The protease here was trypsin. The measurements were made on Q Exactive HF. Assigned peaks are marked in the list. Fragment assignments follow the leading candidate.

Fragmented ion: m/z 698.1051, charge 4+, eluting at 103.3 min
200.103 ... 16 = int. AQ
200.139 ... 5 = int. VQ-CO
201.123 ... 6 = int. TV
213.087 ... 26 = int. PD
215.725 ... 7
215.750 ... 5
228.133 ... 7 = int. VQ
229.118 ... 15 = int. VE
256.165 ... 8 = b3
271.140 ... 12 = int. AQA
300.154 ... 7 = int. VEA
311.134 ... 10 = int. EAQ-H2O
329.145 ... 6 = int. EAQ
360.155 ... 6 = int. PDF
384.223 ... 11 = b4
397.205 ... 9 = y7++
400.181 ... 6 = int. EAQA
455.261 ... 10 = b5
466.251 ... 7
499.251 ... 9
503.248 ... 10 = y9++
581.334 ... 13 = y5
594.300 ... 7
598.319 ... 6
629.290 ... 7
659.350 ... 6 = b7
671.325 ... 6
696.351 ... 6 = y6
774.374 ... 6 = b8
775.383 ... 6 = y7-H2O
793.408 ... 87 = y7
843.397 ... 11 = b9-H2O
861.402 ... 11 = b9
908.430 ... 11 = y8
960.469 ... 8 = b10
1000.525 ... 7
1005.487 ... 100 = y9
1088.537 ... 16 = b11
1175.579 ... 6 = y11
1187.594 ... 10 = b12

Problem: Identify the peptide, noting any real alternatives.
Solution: ALAQAGFDSVQVVEAQAVPDPDFSTVK
Posterior probability: 0.99
Alternatives: none close